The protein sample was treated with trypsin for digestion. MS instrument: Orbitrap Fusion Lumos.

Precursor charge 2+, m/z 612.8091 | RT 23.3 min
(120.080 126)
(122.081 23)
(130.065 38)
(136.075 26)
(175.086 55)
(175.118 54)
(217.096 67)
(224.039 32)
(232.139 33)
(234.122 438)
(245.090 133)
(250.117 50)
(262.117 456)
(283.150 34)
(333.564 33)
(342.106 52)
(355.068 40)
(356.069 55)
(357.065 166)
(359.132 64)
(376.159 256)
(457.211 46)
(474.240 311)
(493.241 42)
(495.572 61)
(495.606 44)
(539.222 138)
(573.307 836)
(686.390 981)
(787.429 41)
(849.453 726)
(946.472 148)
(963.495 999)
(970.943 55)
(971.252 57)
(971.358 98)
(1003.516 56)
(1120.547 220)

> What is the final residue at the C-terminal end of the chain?
R = arginine.

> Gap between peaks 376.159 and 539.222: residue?
A residue mass of 163.063, that of tyrosine (Y), matches the observed gap of 163.063.

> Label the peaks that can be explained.
175.118 (y1); 232.139 (y2); 474.240 (y4); 573.307 (y5); 686.390 (y6); 849.453 (y7); 963.495 (y8); 262.117 (b2); 376.159 (b3); 539.222 (b4); 457.211 (y4-NH3); 946.472 (y8-NH3); 245.090 (b2-NH3); 359.132 (b3-NH3); 234.122 (a2); 120.080 (imm F); 136.075 (imm Y)

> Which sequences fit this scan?
NFNYIVNQGR (99%)

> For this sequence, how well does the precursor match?
With a calculated m/z of 612.8096, the error comes to -0.9 ppm.

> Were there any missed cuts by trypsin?
Count: 0.

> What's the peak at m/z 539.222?
The identity of the m/z 539.222 peak is b4: the first 4 residues (NFNY), charge 1+.

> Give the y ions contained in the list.
y1, y2, y4, y5, y6, y7 and y8.